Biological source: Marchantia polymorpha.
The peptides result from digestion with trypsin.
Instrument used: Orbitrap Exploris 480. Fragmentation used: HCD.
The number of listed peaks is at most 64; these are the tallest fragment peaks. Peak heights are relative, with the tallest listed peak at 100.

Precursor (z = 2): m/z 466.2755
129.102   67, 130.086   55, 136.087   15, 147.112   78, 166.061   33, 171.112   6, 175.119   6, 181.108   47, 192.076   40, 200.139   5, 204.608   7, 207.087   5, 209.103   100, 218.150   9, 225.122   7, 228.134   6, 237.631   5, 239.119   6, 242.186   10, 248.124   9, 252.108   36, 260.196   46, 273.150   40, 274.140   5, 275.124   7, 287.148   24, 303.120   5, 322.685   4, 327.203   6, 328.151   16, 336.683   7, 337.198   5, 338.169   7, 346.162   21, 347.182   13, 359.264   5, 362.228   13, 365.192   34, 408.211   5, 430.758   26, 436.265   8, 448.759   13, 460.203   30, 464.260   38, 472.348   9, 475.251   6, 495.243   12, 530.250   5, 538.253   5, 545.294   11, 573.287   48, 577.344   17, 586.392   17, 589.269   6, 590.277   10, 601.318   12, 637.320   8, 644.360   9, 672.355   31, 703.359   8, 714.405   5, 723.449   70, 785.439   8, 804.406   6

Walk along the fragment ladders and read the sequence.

The precursor ion (m/z 466.2755, charge 2+) has a neutral mass of 930.536 Da.

y-ion series, C-terminus onward, starting at 19.018 (water plus a proton):
y1 147.112: +128.094 = K
y2 260.196: +113.084 = L/I
y3 359.264: +99.068 = V
y4 472.348: +113.084 = L/I
y5 586.392: +114.044 = N
y6 723.449: +137.057 = H
Beyond the last y ion, up to the whole peptide (MH+): 208.09 = a mass that would fit A + H

With a proton (1.007) as the starting point, the b ladder from the N-terminus reads:
b2 209.103: +208.096 = a mass that would fit A + H
b3 346.162: +137.059 = H
b4 460.203: +114.041 = N
b5 573.287: +113.084 = L/I
b6 672.355: +99.068 = V
b7 785.439: +113.084 = L/I
From the final b ion to the full peptide (MH+, water subtracted): 128.09 = K

Reading, N- to C-terminus: <208.096>HNLVLK (unresolved stretches are given as masses). L = Leu or Ile.

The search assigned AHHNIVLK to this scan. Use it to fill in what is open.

208.096: AH, 208.096 by calculation
Peptide mass: 930.540 Da (calculated).

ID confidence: near certain, 99%
What each peak is:
129.102  y1-H2O
130.086  y1-NH3
147.112  y1
181.108  a2
200.139  int. NI-CO
209.103  b2
228.134  int. NI
242.186  y2-H2O
252.108  int. HN
260.196  y2
275.124  int. HH
287.148  b5++
327.203  int. NIV
328.151  b3-H2O
336.683  b6++
346.162  b3
359.264  y3
362.228  y6++
365.192  int. HNI
430.758  y7++
460.203  b4
464.260  int. HNIV
472.348  y4
545.294  a5
573.287  b5
586.392  y5
644.360  a6
672.355  b6
723.449  y6
785.439  b7
Likely interfering peptide: RHNSPTLDEQAK (3+), giving y2 218.150, b3 408.211, y4 475.251, b4 495.243, y5 590.277, y6 703.359, y7 804.406